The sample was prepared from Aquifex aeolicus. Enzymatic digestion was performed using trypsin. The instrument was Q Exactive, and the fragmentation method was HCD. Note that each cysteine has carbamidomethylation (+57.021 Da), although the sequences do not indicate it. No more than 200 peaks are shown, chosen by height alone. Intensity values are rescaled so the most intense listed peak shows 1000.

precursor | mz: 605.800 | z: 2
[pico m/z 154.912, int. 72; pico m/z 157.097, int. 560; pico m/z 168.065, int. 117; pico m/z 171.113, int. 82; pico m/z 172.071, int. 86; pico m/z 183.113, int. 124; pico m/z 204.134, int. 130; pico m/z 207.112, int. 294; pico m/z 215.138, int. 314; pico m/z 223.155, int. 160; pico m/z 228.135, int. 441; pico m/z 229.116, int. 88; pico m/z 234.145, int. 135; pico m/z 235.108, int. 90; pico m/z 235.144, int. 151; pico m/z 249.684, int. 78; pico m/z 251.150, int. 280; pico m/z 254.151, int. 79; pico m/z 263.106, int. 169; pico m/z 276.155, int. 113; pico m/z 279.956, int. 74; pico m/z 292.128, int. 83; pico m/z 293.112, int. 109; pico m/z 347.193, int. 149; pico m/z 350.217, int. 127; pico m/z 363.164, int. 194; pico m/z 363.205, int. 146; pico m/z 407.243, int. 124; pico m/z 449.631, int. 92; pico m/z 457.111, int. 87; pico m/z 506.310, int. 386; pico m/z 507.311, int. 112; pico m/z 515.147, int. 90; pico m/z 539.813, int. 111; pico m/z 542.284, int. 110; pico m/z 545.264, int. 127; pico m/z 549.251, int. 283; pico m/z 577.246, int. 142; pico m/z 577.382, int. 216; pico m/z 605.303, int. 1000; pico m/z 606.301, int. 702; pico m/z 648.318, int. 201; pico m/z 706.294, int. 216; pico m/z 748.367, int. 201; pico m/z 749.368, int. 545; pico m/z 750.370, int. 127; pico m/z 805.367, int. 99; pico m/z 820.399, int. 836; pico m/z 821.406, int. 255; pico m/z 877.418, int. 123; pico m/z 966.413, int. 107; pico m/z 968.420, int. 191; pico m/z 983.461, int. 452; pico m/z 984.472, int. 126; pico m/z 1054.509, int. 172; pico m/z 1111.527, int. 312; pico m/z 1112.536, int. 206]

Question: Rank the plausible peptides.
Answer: {"VGAYATVSDAEK": "99%"}

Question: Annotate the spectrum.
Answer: y2 = 276.155; y3 = 347.193; y5 = 549.251; y6 = 648.318; y8 = 820.399; y9 = 983.461; y10 = 1054.509; y11 = 1111.527; b2 = 157.097; b3 = 228.135; AY-CO internal = 207.112; AY internal = 235.108; GAY internal = 292.128; GAYA internal = 363.164; y8 iso1 = 821.406; y9 iso1 = 984.472; y11 iso1 = 1112.536